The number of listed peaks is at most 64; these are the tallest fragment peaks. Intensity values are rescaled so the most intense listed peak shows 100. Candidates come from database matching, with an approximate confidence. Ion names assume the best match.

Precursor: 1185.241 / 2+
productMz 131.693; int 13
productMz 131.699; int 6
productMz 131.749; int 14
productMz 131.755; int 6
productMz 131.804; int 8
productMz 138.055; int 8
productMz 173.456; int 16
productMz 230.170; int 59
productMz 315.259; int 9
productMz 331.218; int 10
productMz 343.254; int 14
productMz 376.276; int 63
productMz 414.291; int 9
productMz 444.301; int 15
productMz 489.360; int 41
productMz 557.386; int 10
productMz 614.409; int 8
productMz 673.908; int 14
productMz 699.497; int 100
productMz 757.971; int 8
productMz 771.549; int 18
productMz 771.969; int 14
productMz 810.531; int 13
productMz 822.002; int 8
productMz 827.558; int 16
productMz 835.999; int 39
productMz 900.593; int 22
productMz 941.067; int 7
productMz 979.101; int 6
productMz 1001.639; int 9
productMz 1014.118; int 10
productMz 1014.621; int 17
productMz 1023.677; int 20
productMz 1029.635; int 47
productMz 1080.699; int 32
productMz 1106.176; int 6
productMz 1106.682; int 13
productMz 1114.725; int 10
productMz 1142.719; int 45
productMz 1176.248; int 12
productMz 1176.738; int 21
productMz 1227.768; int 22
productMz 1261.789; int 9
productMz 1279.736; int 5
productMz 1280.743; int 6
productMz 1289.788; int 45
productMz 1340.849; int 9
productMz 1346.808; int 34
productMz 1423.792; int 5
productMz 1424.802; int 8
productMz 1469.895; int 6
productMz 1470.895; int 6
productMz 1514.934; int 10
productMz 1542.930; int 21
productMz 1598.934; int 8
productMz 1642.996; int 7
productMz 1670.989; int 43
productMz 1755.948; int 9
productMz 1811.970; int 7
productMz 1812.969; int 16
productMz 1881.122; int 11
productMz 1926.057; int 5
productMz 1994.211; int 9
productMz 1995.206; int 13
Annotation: 376.276 is y1 +K[TMT6plex], 489.360 is y2 +L, 699.497 is y4 +PI, 827.558 is y5 +Q, 1023.677 is y7 +PV, 1080.699 is y8 +G, 1227.768 is y9 +F, 1340.849 is y10 +I, 1469.895 is y11 +E, 1598.934 is y12 +E, 1014.118 is y14^2 +AK[TMT6plex], 343.254 is b1 +[TMT6plex]-I, 414.291 is b2 +A, 771.549 is b3 +K[TMT6plex], 900.593 is b4 +E, 1029.635 is b5 +E, 1142.719 is b6 +I, 1289.788 is b7 +F, 1346.808 is b8 +G, 673.908 is b8^2, 1542.930 is b10 +PV, 771.969 is b10^2, 1670.989 is b11 +Q, 835.999 is b11^2, 1881.122 is b13 +PI, 941.067 is b13^2, 1994.211 is b14 +L, 810.531 is y5-NH3, 315.259 is a1, 1001.639 is a5, 1114.725 is a6, 1261.789 is a7, 1514.934 is a10, 1642.996 is a11, 1176.248 is p-H2O^2, 1176.738 is p-NH3^2, 230.170 is tag ion, 1014.621 is y14^2+i, 1470.895 is y11+i, 1995.206 is b14+i
Hits:
1) [TMT6plex]-IAK[TMT6plex]EEIFGPVQPILK[TMT6plex], 99%
Theoretical neutral mass: 2368.4702 Da
Source protein: Retinaldehyde dehydrogenase 3 (ALDH1A3, P47895)
Measured neutral mass: 2368.467 Da

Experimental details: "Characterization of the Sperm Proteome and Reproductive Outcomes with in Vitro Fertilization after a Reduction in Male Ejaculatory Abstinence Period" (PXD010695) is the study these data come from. Origin (species): Homo sapiens. Sample details: material: sperm from semen; clinical group: normal. Enzyme: trypsin. Acquisition: HCD on Orbitrap Fusion.